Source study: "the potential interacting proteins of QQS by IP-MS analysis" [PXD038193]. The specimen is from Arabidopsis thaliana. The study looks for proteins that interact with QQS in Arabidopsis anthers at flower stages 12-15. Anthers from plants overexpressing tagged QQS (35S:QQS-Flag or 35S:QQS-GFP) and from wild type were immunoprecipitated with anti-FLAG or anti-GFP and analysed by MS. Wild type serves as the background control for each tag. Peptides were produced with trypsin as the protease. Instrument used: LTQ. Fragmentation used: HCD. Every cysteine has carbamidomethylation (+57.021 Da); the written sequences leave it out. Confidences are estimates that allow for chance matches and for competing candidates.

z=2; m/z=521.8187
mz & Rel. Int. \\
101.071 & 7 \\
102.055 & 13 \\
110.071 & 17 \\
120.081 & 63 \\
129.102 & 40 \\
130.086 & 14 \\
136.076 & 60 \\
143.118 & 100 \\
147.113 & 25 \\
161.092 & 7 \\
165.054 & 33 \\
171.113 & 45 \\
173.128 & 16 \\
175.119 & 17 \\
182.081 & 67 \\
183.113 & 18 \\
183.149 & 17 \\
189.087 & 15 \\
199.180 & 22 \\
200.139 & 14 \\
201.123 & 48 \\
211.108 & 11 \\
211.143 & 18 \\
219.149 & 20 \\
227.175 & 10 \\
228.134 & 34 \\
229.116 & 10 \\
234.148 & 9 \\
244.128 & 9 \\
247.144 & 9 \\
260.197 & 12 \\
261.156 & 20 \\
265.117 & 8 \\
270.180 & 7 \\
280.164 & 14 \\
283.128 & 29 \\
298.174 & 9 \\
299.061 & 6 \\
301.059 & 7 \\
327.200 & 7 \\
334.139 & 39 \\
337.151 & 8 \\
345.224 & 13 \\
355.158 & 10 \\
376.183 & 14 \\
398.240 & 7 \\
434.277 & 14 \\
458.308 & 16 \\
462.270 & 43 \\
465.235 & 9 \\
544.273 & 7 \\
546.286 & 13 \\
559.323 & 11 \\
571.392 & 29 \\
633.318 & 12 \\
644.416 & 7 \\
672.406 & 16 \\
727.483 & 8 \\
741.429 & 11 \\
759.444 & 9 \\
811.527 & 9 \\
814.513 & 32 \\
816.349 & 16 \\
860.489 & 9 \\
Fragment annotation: 175.12 y1 | 345.22 y3 | 458.31 y4 | 571.39 y5 | 727.48 y7 | 814.51 y8 | 229.12 b2 | 211.11 b2-H2O | 355.16 b4-H2O | 102.06 a1 | 201.12 a2
Peptide candidates: {"EVSGVILAVR": "high"}
Mods: none | Elemental formula: C46H83N13O14 | Precursor mass error: +4.4 ppm | Bond coverage: 6 of 9 | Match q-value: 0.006 | Neutral mass: 1041.623 Da